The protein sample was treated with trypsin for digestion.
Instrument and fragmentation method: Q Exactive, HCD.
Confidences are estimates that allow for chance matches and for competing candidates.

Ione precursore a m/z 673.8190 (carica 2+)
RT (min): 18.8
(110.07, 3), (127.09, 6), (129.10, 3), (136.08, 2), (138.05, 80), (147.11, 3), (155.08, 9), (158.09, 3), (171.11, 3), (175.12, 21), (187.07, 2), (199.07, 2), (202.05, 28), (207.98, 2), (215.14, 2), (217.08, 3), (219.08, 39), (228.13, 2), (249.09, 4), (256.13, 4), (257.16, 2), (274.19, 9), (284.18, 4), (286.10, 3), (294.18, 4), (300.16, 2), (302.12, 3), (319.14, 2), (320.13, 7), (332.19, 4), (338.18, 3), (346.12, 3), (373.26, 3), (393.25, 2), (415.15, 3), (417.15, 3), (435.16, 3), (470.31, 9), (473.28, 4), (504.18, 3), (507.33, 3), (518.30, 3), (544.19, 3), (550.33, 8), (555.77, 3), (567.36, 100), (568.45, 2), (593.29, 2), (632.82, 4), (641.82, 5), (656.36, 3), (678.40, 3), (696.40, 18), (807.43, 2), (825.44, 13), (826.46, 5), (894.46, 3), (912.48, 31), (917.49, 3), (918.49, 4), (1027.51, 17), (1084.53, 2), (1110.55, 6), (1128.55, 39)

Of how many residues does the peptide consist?
It has 12 residues.

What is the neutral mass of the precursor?
The m/z less the proton mass (1.00728), all multiplied by 2, is 1345.623 Da.

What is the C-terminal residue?
Arginine, R.

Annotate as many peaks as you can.
155.08: b2-CH4SO; 158.09: y1-NH3; 175.12: y1; 199.07: int. TD-H2O; 217.08: int. TD; 219.08: b2; 249.09: int. M(+15.99)T; 256.13: b3-CH4SO; 257.16: y2-NH3; 274.19: y2; 294.18: int. PPV; 302.12: b3-H2O; 320.13: b3; 373.26: y3; 393.25: int. PPVV; 417.15: b4-H2O; 435.16: b4; 470.31: y4; 550.33: y5-NH3; 555.77: y10-H2O++; 567.36: y5; 641.82: precursor-CH4SO++; 696.40: y6; 807.43: y7-H2O; 825.44: y7; 894.46: y8-H2O; 912.48: y8; 1027.51: y9; 1110.55: y10-H2O; 1128.55: y10

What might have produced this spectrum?
AM(+15.99)TDSEEPPVVR
Reliability: 99%

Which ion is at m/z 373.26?
The ion observed at m/z 373.26 is y3. It represents the last 3 residues (VVR), charge 1+.

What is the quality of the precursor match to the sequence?
The calculated m/z equals 673.8165; accordingly, the error equals +3.8 ppm.

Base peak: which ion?
For m/z 567.36, the assignment is y5: the last 5 residues (PPVVR), charge 1+.

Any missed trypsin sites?
No missed cleavages.